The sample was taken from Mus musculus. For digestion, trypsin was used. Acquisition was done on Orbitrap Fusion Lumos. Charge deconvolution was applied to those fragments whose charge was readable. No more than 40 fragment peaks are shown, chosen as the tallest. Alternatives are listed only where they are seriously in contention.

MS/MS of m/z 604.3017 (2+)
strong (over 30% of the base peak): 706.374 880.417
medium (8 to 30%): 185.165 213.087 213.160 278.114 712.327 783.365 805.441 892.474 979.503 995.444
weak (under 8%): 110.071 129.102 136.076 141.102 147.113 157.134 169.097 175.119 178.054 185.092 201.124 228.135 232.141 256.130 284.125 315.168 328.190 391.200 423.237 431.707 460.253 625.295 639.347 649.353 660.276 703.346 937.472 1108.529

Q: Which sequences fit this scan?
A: VLDPASSDFTR (99%)

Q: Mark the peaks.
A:
175.119	y1+
423.237	y3+
625.295	y5+
712.327	y6+
783.365	y7+
880.417	y8+
995.444	y9+
1108.529	y10+
213.160	b2+
328.190	b3+
431.707	y8-H2O++
185.165	a2+
141.102	internal-PA-CO
169.097	internal-PA
185.092	internal-DP-CO
213.087	internal-DP
256.130	internal-PAS
284.125	internal-DPA

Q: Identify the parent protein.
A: RRP12-like protein (Rrp12, Q6P5B0), residues 741 to 751.

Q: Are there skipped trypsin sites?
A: The peptide contains none.

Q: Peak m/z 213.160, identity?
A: The ion at m/z 213.160 is b2+, corresponding to the first 2 residues (VL), charge 1+.